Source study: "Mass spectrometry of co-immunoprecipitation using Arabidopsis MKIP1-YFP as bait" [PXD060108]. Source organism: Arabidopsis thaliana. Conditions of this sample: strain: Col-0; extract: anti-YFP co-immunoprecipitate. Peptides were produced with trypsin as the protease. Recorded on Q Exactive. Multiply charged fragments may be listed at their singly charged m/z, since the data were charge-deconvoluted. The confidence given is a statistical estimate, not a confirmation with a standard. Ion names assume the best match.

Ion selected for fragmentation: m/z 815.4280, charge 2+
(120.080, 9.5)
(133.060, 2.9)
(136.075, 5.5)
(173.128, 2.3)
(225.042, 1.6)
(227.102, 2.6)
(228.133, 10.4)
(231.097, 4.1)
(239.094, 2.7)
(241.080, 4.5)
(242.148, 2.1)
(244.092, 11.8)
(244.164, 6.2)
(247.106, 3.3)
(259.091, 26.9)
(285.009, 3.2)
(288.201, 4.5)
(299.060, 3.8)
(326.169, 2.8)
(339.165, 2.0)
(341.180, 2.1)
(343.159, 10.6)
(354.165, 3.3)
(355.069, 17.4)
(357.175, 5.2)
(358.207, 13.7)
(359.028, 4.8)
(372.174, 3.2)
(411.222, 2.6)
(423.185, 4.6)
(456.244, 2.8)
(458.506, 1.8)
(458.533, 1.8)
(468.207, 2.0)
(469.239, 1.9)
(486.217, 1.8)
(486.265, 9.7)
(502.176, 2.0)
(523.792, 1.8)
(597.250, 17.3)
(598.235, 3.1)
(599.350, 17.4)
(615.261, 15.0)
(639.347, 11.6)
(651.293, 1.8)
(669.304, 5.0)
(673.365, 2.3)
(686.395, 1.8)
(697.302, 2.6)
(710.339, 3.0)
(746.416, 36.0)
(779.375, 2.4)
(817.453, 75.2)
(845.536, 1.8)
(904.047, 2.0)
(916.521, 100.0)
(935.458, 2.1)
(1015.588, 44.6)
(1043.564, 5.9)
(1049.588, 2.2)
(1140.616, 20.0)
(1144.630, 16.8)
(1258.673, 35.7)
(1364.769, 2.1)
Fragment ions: 244.16 y2 +PK | 358.21 y3 +N | 486.27 y4 +Q | 599.35 y5 +L | 746.42 y6 +F | 817.45 y7 +A | 916.52 y8 +V | 1015.59 y9 +V | 1144.63 y10 +E | 1258.67 y11 +N | 259.09 b2 +EE | 372.17 b3 +I | 486.22 b4 +N | 615.26 b5 +E | 341.18 y3-NH3 | 469.24 y4-NH3 | 241.08 b2-H2O | 354.17 b3-H2O | 468.21 b4-H2O | 597.25 b5-H2O | 598.24 b5-NH3 | 697.30 b6-NH3 | 231.10 a2 | 228.13 int. IN | 242.15 int. LQ | 244.09 int. NE | 339.17 int. EIN-H2O | 343.16 int. NEV | 357.18 int. EIN | 456.24 int. INEV | 120.08 imm. F
Best match: EEINEVVAFLQNPK
Probability correct: 99%
Molecular formula: C73H116N18O24
Explained intensity: 79%
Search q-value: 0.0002
Neutral mass: 1628.841 Da